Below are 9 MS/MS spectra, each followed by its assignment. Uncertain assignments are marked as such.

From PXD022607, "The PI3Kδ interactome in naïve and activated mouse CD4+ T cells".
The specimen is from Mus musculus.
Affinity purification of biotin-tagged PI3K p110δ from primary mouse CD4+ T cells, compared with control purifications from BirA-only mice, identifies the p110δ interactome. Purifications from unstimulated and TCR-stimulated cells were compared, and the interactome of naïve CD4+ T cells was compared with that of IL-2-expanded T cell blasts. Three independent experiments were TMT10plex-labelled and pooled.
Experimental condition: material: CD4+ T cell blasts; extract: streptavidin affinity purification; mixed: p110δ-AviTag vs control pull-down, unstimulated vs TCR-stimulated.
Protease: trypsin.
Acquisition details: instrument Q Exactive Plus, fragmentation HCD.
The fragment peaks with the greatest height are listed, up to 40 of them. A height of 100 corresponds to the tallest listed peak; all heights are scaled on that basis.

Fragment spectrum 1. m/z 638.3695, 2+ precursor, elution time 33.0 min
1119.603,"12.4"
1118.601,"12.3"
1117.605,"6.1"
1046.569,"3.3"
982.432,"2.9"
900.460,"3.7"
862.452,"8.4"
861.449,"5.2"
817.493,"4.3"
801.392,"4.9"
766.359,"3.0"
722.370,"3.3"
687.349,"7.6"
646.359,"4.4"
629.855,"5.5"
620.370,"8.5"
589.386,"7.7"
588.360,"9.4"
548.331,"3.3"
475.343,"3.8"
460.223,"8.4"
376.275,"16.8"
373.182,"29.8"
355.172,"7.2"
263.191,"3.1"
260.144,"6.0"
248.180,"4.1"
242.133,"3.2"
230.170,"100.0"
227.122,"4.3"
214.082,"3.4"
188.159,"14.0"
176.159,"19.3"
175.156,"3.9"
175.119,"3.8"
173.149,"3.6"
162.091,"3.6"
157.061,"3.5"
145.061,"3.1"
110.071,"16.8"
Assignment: [+229.1629]-DIGGDNVK[+229.1629] (outside chance, 35%); alternatively [+229.1629]-DIDNNVK[+229.1629] (outside chance, 10%)
Labelled peaks under the best match: 230.170 is whole tag | 376.275 is y1 | 475.343 is y2 | 589.386 is y3 | 629.855 is p-NH3++ | 687.349 is b5 | 801.392 is b6 | 900.460 is b7

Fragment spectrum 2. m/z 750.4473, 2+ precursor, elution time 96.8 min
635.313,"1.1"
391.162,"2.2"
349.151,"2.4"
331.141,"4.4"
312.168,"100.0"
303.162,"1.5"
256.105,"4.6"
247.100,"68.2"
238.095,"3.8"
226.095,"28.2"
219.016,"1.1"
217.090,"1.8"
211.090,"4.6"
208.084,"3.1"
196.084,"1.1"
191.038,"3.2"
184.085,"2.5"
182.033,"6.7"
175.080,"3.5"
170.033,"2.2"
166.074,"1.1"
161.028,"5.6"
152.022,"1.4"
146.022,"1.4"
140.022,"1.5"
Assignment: unassigned

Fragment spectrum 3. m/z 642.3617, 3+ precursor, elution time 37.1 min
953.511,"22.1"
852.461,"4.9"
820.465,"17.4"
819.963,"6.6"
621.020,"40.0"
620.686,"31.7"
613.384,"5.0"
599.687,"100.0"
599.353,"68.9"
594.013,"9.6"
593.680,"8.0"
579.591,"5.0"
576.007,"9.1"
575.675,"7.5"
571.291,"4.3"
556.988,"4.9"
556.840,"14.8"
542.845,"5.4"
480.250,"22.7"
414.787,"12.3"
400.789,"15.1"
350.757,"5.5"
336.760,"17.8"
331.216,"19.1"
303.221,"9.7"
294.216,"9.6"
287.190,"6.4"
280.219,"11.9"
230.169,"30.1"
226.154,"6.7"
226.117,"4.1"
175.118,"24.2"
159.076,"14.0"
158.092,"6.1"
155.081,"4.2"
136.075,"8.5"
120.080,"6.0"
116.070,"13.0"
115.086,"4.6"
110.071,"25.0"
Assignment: unknown

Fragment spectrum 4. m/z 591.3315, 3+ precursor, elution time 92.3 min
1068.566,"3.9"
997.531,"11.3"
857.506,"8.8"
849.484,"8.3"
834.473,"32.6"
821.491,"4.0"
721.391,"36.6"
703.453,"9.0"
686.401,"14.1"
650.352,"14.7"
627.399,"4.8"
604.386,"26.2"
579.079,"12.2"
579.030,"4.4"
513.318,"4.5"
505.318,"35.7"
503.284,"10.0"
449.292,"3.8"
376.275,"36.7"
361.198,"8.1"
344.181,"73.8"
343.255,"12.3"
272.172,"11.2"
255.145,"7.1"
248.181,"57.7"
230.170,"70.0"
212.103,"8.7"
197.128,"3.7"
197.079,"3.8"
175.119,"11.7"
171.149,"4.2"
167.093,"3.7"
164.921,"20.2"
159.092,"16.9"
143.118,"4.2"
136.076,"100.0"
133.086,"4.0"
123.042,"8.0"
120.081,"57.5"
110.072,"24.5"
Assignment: no peptide assigned

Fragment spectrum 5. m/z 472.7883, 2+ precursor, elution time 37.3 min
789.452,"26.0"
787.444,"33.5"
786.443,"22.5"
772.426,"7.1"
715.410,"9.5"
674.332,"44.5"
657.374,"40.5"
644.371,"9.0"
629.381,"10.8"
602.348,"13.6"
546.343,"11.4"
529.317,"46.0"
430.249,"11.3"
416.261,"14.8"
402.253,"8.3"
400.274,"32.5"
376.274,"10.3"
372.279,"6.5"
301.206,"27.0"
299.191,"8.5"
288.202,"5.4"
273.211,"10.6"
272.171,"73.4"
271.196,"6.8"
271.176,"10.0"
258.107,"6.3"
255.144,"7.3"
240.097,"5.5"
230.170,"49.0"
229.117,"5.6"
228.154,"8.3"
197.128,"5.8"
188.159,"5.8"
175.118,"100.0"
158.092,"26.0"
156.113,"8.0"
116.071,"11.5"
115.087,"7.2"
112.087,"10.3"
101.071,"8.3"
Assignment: unidentified

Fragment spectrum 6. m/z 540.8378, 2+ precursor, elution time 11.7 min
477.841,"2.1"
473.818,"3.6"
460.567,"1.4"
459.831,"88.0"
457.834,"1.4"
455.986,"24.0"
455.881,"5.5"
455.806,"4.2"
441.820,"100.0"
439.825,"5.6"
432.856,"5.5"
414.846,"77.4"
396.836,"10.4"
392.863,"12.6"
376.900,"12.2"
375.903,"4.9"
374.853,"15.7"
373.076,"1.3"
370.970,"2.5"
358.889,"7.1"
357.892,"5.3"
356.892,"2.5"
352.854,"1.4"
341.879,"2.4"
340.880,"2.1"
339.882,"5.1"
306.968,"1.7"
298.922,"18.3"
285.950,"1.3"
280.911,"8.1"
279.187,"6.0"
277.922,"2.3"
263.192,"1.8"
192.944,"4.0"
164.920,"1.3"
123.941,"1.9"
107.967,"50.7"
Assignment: unidentified

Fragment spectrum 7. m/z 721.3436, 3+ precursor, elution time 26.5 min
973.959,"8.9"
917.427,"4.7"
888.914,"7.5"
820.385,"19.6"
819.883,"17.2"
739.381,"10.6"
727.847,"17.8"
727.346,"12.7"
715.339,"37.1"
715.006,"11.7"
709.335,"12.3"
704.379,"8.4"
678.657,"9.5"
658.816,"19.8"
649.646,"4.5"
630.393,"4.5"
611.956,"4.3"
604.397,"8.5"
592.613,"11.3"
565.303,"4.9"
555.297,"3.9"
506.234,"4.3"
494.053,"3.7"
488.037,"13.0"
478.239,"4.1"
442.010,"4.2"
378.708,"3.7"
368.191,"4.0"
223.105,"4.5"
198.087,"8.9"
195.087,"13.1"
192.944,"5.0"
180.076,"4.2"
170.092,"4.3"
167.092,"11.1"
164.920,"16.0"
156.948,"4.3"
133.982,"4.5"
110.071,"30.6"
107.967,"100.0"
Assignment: unassigned

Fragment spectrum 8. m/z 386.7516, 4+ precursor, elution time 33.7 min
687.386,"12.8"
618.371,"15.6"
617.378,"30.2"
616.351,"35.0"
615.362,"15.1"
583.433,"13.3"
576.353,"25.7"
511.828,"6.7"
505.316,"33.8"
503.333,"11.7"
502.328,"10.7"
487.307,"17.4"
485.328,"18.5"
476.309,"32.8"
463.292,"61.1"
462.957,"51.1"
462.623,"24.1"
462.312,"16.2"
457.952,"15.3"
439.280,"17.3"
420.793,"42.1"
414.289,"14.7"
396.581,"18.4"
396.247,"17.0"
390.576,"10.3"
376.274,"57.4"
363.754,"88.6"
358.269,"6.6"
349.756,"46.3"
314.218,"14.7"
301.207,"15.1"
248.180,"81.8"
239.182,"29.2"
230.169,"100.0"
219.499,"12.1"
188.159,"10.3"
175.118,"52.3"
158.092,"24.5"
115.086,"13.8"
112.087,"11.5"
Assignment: [+229.1629]-RK[+229.1629]PQAEK[+229.1629] (favoured, 75%)
Labelled peaks: 112.087 is immonium R-NH3 | 230.169 is whole tag | 363.754 is b2-NH3++ | 376.274 is y1 | 420.793 is b3++ | 476.309 is b4-NH3++ | 487.307 is y2-H2O | 505.316 is y2 | 511.828 is b5-NH3++ | 576.353 is y3 | 687.386 is y4-NH3

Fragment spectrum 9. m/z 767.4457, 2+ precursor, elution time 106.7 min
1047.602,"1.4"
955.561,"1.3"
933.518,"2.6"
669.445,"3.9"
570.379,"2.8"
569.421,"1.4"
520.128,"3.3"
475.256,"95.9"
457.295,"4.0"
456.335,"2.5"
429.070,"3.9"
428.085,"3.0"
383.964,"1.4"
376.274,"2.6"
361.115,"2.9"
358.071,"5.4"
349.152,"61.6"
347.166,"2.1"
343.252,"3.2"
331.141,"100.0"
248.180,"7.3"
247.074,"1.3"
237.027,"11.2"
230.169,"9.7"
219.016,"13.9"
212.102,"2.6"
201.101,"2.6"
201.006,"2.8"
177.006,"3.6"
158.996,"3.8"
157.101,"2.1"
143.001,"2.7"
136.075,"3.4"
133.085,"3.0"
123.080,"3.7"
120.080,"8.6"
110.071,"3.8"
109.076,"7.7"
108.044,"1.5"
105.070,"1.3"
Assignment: unidentified